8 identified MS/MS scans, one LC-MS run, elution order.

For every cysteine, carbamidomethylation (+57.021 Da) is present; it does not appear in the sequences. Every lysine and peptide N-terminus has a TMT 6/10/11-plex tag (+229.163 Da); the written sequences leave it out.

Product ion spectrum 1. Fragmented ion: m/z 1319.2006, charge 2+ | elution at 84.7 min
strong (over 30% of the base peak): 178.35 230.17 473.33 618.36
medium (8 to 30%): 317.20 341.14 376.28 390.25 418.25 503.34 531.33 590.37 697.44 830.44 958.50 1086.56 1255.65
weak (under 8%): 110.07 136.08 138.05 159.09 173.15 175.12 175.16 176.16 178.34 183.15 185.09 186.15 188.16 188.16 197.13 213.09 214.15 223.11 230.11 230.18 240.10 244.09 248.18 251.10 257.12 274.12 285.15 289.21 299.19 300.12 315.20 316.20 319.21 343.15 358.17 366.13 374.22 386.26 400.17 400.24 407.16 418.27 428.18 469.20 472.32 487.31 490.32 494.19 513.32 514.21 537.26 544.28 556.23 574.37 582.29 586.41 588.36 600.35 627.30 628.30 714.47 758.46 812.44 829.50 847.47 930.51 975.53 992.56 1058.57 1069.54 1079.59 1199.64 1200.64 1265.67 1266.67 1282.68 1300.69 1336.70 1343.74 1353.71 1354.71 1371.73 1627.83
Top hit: STLSPDQQLTAWSYDQLPK with an M+1 precursor (0.99)
Observed mass: 2636.387 Da (M+1 peak)
Matched peaks:
imm(Y)	136.08
imm(W)	159.09
internal-SP	185.09
internal-PD	213.09
internal-SY-CO	223.11
intact tag	230.17
internal-DQ	244.09
internal-SY	251.10
internal-QQ	257.12
internal-WS	274.12
a(1)	289.21
internal-SPD	300.12
b(1)	317.20
internal-PDQ	341.14
internal-SYD	366.13
y(1)	376.28
a(2)	390.25
b(2)-H2O	400.24
internal-YDQ	407.16
b(2)	418.25
internal-SPDQ	428.18
internal-PDQQ	469.20
y(2)	473.33
internal-SYDQ	494.19
a(3)	503.34
b(3)-H2O	513.32
b(3)	531.33
internal-PDQQL	582.29
y(3)	586.41
a(4)	590.37
b(4)-H2O	600.35
b(4)	618.36
y(4)-NH3	697.44
y(4)	714.47
b(6)-H2O	812.44
y(5)	829.50
b(6)	830.44
a(7)	930.51
b(7)	958.50
y(6)-NH3	975.53
y(6)	992.56
a(8)	1058.57
b(8)-NH3	1069.54
y(7)	1079.59
b(8)	1086.56
b(9)	1199.64
b(9) isotope	1200.64
y(8)	1265.67
y(8) isotope	1266.67
b(10)-H2O	1282.68
b(10)	1300.69
y(9)	1336.70
a(11)	1343.74
b(11)-H2O	1353.71
b(11)-NH3	1354.71
b(11)	1371.73
b(13)-NH3	1627.83

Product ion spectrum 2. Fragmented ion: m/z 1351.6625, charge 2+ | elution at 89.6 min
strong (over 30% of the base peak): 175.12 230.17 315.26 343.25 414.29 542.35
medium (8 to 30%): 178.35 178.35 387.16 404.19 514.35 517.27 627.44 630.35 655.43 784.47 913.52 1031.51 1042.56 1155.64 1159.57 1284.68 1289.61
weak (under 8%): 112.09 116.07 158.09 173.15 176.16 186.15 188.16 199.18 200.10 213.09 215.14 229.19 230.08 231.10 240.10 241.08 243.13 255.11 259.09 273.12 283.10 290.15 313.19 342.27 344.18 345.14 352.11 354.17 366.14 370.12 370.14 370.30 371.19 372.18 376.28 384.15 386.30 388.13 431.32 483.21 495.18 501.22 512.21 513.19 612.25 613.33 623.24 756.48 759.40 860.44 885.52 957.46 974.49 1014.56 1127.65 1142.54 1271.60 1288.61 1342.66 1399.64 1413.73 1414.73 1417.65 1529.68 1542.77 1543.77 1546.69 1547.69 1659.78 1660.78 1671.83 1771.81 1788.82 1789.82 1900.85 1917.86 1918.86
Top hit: IAQLEEELEEEQGNTELINDR with an M+1 precursor (0.90)
Observed mass: 2701.310 Da (M+1 peak)
Matched peaks:
imm(R-NH3)	112.09
y(1)-NH3	158.09
y(1)	175.12
internal-AQ	200.10
internal-TE-H2O	213.09
internal-LE-CO	215.14
internal-ND	230.08
intact tag	230.17
internal-TE	231.10
internal-EE-H2O	241.08
internal-LE	243.13
internal-EE	259.09
y(2)-NH3	273.12
y(2)	290.15
internal-AQL	313.19
a(1)	315.26
b(1)	343.25
internal-TEL	344.18
internal-NTE	345.14
internal-LEE-H2O	354.17
internal-EEE-H2O	370.12
internal-QLE	371.19
internal-LEE	372.18
a(2)	386.30
y(3)-NH3	387.16
internal-EEE	388.13
y(3)	404.19
b(2)	414.29
internal-LEEE	501.22
a(3)	514.35
y(4)	517.27
b(3)	542.35
y(5)-NH3	613.33
a(4)	627.44
y(5)	630.35
b(4)	655.43
a(5)	756.48
y(6)	759.40
b(5)	784.47
y(7)	860.44
a(6)	885.52
b(6)	913.52
y(8)-NH3	957.46
y(8)	974.49
a(7)	1014.56
y(9)	1031.51
b(7)	1042.56
a(8)	1127.65
y(10)-NH3	1142.54
b(8)	1155.64
y(10)	1159.57
b(9)	1284.68
y(11)	1288.61
y(11) isotope	1289.61
parent-NH3++	1342.66
y(12)-H2O	1399.64
b(10)	1413.73
b(10) isotope	1414.73
y(12)	1417.65
b(11)	1542.77
b(11) isotope	1543.77
y(13)	1546.69
y(13) isotope	1547.69
y(14)	1659.78
y(14) isotope	1660.78
y(15)	1788.82
y(15) isotope	1789.82
y(16)-NH3	1900.85
y(16)	1917.86
y(16) isotope	1918.86

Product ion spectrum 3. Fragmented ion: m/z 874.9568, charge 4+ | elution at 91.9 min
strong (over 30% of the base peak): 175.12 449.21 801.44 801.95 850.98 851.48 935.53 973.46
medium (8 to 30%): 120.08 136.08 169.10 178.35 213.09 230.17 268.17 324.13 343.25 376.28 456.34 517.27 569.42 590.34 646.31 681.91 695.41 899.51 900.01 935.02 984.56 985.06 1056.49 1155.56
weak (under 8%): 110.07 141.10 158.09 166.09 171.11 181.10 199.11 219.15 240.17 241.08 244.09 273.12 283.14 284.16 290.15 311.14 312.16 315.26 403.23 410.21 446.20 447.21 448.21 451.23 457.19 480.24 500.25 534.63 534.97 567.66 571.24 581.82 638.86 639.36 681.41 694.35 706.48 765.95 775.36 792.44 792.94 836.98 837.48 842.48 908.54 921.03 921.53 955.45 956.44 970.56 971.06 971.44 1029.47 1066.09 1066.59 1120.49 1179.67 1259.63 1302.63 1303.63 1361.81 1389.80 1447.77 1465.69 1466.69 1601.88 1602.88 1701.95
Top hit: LLLHSDRDPIPDVPAVYFVM(+15.99)PTEENIDR (0.99)
Observed mass: 3495.798 Da
Matched peaks:
imm(H)	110.07
imm(F)	120.08
imm(Y)	136.08
internal-PA-CO	141.10
y(1)-NH3	158.09
internal-PA	169.10
internal-AV	171.11
y(1)	175.12
internal-PT-H2O	181.10
internal-PT	199.11
internal-DP	213.09
intact tag	230.17
internal-EN	244.09
internal-VPA	268.17
y(2)-NH3	273.12
internal-YF-CO	283.14
y(2)	290.15
internal-YF	311.14
internal-PDV	312.16
a(1)	315.26
b(1)	343.25
y(3)	403.23
internal-VYF	410.21
b(2)	456.34
internal-PTEE	457.19
internal-PDVPA	480.24
y(4)-NH3	500.25
y(4)	517.27
b(12)+++	534.63
b(12)+++ isotope	534.97
b(13)+++	567.66
b(3)	569.42
internal-PTEEN	571.24
b(8)-NH3++	581.82
b(8)++	590.34
b(9)++	638.86
b(9)++ isotope	639.36
y(5)	646.31
b(10)++	695.41
b(4)	706.48
y(6)	775.36
b(12)-H2O++	792.44
b(12)-H2O++ isotope	792.94
b(12)++	801.44
b(12)++ isotope	801.95
b(13)++	850.98
b(13)++ isotope	851.48
b(14)++	899.51
b(14)++ isotope	900.01
b(6)	908.54
b(15)++	935.02
b(15)++ isotope	935.53
y(8)-H2O	955.45
y(8)-NH3	956.44
y(8)	973.46
b(16)++	984.56
b(16)++ isotope	985.06
y(9)-CH4SO	1056.49
b(17)++	1066.09
b(17)++ isotope	1066.59
y(9)	1120.49
y(10)-CH4SO	1155.56
b(8)	1179.67
y(11)-CH4SO	1302.63
y(11)-CH4SO isotope	1303.63
a(10)	1361.81
b(10)	1389.80
y(12)-CH4SO	1465.69
y(12)-CH4SO isotope	1466.69
b(12)	1601.88
b(12) isotope	1602.88

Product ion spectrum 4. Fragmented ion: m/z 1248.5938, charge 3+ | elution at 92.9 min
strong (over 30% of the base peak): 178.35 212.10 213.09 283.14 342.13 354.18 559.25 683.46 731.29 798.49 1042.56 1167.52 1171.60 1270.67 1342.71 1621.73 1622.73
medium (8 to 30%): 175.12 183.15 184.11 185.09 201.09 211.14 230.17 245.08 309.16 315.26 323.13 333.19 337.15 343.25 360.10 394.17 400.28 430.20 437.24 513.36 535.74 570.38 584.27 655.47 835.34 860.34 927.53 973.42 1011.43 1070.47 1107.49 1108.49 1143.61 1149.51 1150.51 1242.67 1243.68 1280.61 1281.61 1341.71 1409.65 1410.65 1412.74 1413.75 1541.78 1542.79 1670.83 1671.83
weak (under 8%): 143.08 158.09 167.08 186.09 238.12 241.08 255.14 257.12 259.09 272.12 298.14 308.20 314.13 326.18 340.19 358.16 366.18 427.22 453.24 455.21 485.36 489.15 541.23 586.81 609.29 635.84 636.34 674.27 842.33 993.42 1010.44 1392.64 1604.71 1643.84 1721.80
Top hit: LGLGIDEDEVAAEEPNAAVPDEIPPLEGDED(-18.01)ASR (0.90)
Observed mass: 3742.760 Da
Matched peaks:
internal-AA	143.08
y(1)-NH3	158.09
y(1)	175.12
internal-IP-CO	183.15
internal-PN-CO	184.11
internal-PD-CO	185.09
internal-NA	186.09
internal-AE	201.09
internal-IP	211.14
internal-PN	212.10
internal-PD	213.09
intact tag	230.17
internal-EE-H2O	241.08
internal-DE	245.08
internal-NAA	257.12
internal-EE	259.09
internal-AAE	272.12
internal-PNA	283.14
internal-IPP	308.20
a(1)	315.26
y(3)	333.19
internal-EIP	340.19
internal-PDE	342.13
b(1)	343.25
internal-PNAA	354.18
internal-IDE	358.16
internal-DED	360.10
b(2)	400.28
y(4)	430.20
internal-EIPP	437.24
internal-PNAAV	453.24
internal-PDEI	455.21
a(3)	485.36
internal-DEDE	489.15
b(3)	513.36
y(10)++	535.74
y(5)-H2O	541.23
y(5)	559.25
b(4)	570.38
y(11)++	584.27
internal-PPLEGD	609.29
a(5)	655.47
y(6)	674.27
b(5)	683.46
y(7)	731.29
b(6)	798.49
y(8)-H2O	842.33
y(8)	860.34
b(7)	927.53
y(9)	973.42
b(8)	1042.56
y(10)	1070.47
a(9)	1143.61
y(11)-H2O	1149.51
y(11)-NH3	1150.51
y(11)	1167.52
b(9)	1171.60
a(10)	1242.67
a(10) isotope	1243.68
b(10)	1270.67
y(12)	1280.61
y(12) isotope	1281.61
b(11)	1341.71
b(11) isotope	1342.71
y(13)	1409.65
y(13) isotope	1410.65
b(12)	1412.74
b(12) isotope	1413.75
b(13)	1541.78
b(13) isotope	1542.79
y(15)-NH3	1604.71
y(15)	1621.73
y(15) isotope	1622.73
b(14)	1670.83
b(14) isotope	1671.83

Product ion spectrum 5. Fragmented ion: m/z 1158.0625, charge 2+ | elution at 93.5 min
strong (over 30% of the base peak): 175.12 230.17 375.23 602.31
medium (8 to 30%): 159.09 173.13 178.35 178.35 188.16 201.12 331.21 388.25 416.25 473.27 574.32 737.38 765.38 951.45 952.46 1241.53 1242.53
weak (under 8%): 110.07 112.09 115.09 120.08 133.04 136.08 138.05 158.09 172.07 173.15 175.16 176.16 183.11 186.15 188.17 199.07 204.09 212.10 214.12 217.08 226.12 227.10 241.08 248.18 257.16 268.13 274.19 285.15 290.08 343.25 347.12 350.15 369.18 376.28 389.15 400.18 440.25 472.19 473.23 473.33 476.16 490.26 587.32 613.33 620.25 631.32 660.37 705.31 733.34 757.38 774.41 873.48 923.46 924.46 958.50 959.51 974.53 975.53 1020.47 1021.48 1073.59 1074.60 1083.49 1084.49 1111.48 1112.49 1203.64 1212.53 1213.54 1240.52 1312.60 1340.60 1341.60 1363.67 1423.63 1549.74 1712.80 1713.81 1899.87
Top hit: WGEYWCEVTVNGLDTVR with an M+2 precursor (0.99)
Observed mass: 2314.110 Da (M+2 peak)
Matched peaks:
imm(R-NH3)	112.09
imm(C(cam))	133.04
imm(Y)	136.08
y(1)-NH3	158.09
imm(W)	159.09
y(1)	175.12
intact tag	230.17
y(2)-NH3	257.16
y(2)	274.19
internal-NGL	285.15
y(3)	375.23
a(1)	388.25
internal-CEV	389.15
internal-NGLD	400.18
b(1)	416.25
y(4)-NH3	473.23
b(2)	473.27
internal-WCE	476.16
y(4)	490.26
a(3)	574.32
b(3)	602.31
y(6)	660.37
a(4)	737.38
y(7)-NH3	757.38
b(4)	765.38
y(7)	774.41
y(8)	873.48
a(5)	923.46
a(5) isotope	924.46
b(5)	951.45
b(5) isotope	952.46
y(9)	974.53
y(9) isotope	975.53
y(10)	1073.59
y(10) isotope	1074.60
a(6)	1083.49
a(6) isotope	1084.49
b(6)	1111.48
b(6) isotope	1112.49
a(7)	1212.53
a(7) isotope	1213.54
b(7)	1240.52
b(7) isotope	1241.53
b(7) 2nd isotope	1242.53

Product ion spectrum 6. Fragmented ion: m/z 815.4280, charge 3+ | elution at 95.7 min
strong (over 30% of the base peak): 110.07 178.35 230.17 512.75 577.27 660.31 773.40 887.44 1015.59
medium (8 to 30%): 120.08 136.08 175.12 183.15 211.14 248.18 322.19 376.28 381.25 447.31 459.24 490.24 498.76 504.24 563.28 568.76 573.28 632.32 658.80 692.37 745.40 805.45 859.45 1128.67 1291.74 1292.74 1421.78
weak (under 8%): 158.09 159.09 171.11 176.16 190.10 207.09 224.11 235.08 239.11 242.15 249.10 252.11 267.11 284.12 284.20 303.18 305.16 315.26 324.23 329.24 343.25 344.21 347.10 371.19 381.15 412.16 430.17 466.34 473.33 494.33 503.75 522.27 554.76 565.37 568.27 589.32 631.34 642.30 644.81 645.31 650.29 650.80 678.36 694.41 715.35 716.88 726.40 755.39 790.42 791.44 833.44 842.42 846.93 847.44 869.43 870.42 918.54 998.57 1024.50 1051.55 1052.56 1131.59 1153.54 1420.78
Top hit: NDNSLNHEYLPILGLAEFR (0.99)
Observed mass: 2443.262 Da
Matched peaks:
imm(H)	110.07
imm(F)	120.08
imm(Y)	136.08
y(1)-NH3	158.09
internal-LG	171.11
y(1)	175.12
internal-LP-CO	183.15
internal-LP	211.14
internal-NH-CO	224.11
intact tag	230.17
internal-HE-CO	239.11
internal-GLA	242.15
internal-HE-H2O	249.10
internal-NH	252.11
internal-HE	267.11
internal-ILG	284.20
y(2)-NH3	305.16
y(2)	322.19
internal-LPI	324.23
b(1)	344.21
internal-GLAE	371.19
internal-NHE	381.15
internal-PILG	381.25
internal-HEY-H2O	412.16
internal-HEY	430.17
b(2)	459.24
internal-PILGL	494.33
b(7)-H2O++	503.75
b(7)-NH3++	504.24
b(7)++	512.75
y(4)	522.27
internal-PILGLA	565.37
b(8)-H2O++	568.27
b(8)-NH3++	568.76
b(3)	573.28
b(8)++	577.27
a(4)	632.32
b(4)-H2O	642.30
b(9)-NH3++	650.29
b(9)-NH3++ isotope	650.80
b(9)++	658.80
b(4)	660.31
y(6)	692.37
b(10)++	715.35
a(5)	745.40
b(5)-H2O	755.39
b(5)	773.40
y(7)	805.45
a(6)	859.45
b(6)-H2O	869.43
b(6)-NH3	870.42
b(6)	887.44
y(8)	918.54
y(9)-NH3	998.57
y(9)	1015.59
b(7)	1024.50
y(10)	1128.67
b(8)	1153.54
y(11)	1291.74
y(11) isotope	1292.74
y(12)	1420.78

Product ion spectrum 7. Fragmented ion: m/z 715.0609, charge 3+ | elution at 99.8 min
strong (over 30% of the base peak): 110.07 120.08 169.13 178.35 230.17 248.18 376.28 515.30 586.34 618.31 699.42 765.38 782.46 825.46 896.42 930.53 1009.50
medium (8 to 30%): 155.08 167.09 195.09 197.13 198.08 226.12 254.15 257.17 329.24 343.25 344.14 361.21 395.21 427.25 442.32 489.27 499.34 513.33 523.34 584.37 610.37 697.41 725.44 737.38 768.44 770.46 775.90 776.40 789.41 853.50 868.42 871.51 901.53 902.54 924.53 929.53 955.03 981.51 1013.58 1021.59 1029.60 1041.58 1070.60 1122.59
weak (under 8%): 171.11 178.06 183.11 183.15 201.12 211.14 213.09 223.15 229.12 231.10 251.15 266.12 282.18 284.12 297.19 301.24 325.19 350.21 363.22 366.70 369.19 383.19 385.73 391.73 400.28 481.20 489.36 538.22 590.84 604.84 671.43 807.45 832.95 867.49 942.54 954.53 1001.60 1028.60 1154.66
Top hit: MQEFMILPVGASSFK (0.99)
Observed mass: 2142.161 Da
Matched peaks:
imm(F)	120.08
intact tag	230.17
internal-PVG	254.15
internal-PVGA	325.19
b(1)	361.21
y(1)	376.28
b(2)	489.27
y(2)	523.34
y(3)	610.37
b(3)	618.31
y(4)	697.41
a(4)	737.38
b(4)	765.38
y(5)	768.44
y(6)-H2O	807.45
y(6)	825.46
a(5)	868.42
b(5)	896.42
y(7)	924.53
a(6)	981.51
b(6)	1009.50
y(8)	1021.59
b(7)	1122.59

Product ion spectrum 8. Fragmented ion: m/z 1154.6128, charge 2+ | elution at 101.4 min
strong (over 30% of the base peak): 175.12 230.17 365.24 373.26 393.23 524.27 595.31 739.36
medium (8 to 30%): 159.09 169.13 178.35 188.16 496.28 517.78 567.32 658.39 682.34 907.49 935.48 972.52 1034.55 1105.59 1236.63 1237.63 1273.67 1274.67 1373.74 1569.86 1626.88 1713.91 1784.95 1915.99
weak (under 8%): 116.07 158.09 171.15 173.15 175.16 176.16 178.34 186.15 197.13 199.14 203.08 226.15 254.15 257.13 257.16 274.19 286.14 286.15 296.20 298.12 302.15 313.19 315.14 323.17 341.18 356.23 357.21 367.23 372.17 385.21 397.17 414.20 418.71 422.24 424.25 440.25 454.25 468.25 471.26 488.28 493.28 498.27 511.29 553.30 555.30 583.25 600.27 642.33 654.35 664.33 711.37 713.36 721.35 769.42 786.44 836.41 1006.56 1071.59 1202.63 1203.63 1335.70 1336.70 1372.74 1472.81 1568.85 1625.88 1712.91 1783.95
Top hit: YMASGPVVAMVWQGLDVVR with an M+1 precursor (0.99)
Observed mass: 2307.211 Da (M+1 peak)
Matched peaks:
y(1)-NH3	158.09
imm(W)	159.09
internal-PV-CO	169.13
internal-VV-CO	171.15
y(1)	175.12
internal-PV	197.13
internal-VV	199.14
internal-MA	203.08
intact tag	230.17
internal-GPV	254.15
y(2)-NH3	257.16
y(2)	274.19
internal-GLD	286.14
internal-VW	286.15
internal-PVV	296.20
internal-VAM	302.15
internal-WQ	315.14
internal-SGPV	341.18
y(3)-NH3	356.23
a(1)	365.24
internal-PVVA	367.23
internal-WQG	372.17
y(3)	373.26
internal-GLDV	385.21
b(1)	393.23
internal-QGLD	414.20
y(4)-NH3	471.26
y(4)	488.28
a(2)	496.28
internal-PVVAM	498.27
b(2)	524.27
a(3)	567.32
b(3)	595.31
a(4)	654.35
y(6)	658.39
b(4)-H2O	664.33
b(4)	682.34
a(5)	711.37
b(5)-H2O	721.35
b(5)	739.36
y(7)-NH3	769.42
y(7)	786.44
b(6)	836.41
a(7)	907.49
b(7)	935.48
y(8)	972.52
a(8)	1006.56
b(8)	1034.55
y(9)	1071.59
b(9)	1105.59
y(10)	1202.63
y(10) isotope	1203.63
b(10)	1236.63
b(10) isotope	1237.63
y(11)	1273.67
y(11) isotope	1274.67
b(11)	1335.70
b(11) isotope	1336.70
y(12)	1372.74
y(12) isotope	1373.74
y(14)	1568.85
y(14) isotope	1569.86
y(15)	1625.88
y(15) isotope	1626.88
y(16)	1712.91
y(16) isotope	1713.91
y(17)	1783.95
y(17) isotope	1784.95

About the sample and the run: The study covers Homo sapiens and Mus musculus. Sample conditions: material: patient-derived xenograft tumor; clinical group: ER-positive breast cancer; fraction: 05. The digestion used trypsin. Fragmentation: HCD; instrument: LTQ Orbitrap.